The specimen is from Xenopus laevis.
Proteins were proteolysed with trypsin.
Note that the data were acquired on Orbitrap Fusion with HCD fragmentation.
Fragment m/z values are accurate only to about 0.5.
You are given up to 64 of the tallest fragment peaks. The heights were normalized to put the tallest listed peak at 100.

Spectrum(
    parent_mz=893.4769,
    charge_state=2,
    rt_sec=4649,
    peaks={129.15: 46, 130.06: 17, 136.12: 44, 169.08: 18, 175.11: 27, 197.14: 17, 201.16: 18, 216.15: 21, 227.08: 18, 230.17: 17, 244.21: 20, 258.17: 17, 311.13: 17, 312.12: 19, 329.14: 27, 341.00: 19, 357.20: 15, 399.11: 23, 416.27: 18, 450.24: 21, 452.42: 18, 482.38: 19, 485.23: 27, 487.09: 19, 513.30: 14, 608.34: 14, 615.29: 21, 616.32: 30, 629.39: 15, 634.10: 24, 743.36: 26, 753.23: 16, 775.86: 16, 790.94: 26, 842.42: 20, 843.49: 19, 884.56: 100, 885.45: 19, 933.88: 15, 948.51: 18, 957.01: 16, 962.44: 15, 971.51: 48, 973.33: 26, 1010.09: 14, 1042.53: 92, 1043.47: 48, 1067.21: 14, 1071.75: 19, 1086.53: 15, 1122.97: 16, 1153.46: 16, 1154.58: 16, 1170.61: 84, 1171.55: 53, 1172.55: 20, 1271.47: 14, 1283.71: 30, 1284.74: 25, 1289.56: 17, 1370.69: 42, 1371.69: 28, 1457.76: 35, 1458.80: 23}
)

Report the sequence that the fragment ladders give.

In neutral form, the 2+ precursor at m/z 893.4769 has a mass of 1784.939 Da.

y-ion ladder, read starting at the C-terminus, from H2O plus a proton (19.018):
y1 175.11: +156.09 = R
y ion 615.29: +440.18 = an unassigned stretch
y ion 743.36: +128.07 = K/Q
y ion 842.42: +99.06 = V
y ion 971.51: +129.09 = E
y ion 1042.53: +71.02 = A
y ion 1170.61: +128.08 = K/Q
y ion 1283.71: +113.10 = L/I
y ion 1370.69: +86.98 = S
y ion 1457.76: +87.07 = S
From the last y ion up to MH+: 328.19 = an unassigned stretch

b ladder, read from the N-terminal end, beginning with a proton (1.007):
b2 216.15: +215.14 = tentatively K/Q + S, or N + T, order unknown
b3 329.14: +112.99 = L/I
b ion 616.32: +287.18 = tentatively M + R, or T + W, order unknown

These singly charged ions give only part of the sequence: {215.14}LSSL(K/Q)AEV(K/Q){440.18}R. L stands for leucine or isoleucine, which have the same mass.

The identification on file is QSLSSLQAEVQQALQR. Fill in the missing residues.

QS accounts for the 215.14 gap (calc. 215.091).
QALQ accounts for the 440.18 gap (calc. 440.238).
Whole peptide: calculated 1784.938 Da, measured 1784.939.

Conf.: very high, 99%
Peak assignments: 175.11 [y1], 216.15 [b2], 311.13 [b3-H2O], 312.12 [b3-NH3], 329.14 [b3], 399.11 [b4-NH3], 416.27 [y3 or b4], 485.23 [b5-H2O], 615.29 [y5], 616.32 [b6], 743.36 [y6], 842.42 [y7], 884.56 [precursor-H2O++], 971.51 [y8], 1042.53 [y9], 1170.61 [y10], 1283.71 [y11], 1284.74 [y11 isotope], 1370.69 [y12], 1371.69 [y12 isotope], 1457.76 [y13], 1458.80 [y13 isotope]